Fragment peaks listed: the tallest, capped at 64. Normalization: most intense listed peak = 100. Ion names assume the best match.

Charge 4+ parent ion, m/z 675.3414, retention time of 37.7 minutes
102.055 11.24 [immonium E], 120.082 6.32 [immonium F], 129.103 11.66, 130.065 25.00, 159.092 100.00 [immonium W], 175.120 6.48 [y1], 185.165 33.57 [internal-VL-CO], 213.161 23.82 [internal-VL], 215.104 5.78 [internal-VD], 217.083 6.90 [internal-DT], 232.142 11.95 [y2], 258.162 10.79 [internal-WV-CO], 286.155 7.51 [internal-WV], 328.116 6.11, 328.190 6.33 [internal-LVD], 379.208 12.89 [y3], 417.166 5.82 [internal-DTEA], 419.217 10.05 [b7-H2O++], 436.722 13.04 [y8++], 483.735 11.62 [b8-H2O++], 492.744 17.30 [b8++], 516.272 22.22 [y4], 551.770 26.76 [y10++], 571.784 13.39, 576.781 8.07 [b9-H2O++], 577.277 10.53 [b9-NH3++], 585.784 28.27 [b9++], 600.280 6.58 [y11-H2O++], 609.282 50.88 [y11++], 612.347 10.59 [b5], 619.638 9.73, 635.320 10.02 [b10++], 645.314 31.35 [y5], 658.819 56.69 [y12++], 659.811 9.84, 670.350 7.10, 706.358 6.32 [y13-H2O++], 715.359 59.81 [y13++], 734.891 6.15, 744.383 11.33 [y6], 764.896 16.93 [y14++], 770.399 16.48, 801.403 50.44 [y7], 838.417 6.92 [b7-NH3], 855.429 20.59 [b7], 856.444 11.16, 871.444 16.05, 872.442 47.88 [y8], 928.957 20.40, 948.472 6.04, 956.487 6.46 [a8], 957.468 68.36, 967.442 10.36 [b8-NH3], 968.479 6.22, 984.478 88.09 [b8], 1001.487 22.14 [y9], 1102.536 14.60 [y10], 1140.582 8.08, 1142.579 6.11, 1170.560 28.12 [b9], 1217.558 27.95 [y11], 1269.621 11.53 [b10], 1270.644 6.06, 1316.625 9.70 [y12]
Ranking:
#1 QLRVDQDEWVLVDTEAGVEHFGR 0.99
Modified residues: none; Molecular formula: C118H180N34O39; Theoretical neutral mass: 2697.3147 Da; Precursor error: +8.1 ppm; Measured neutral mass: 2697.336 Da

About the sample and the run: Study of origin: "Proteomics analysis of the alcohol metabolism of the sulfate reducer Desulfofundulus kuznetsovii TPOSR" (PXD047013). The sample material stems from Desulfofundulus sp. TPOSR. Conditions of this sample: strain: TPOSR (DSM 110707); genome: GCF_011393055.1; material: cells; treatment: lactate (20 mM) as electron donor; time: mid-exponential phase. The protease used was trypsin. Precursors were fragmented using HCD; instrument: Orbitrap Exploris 480.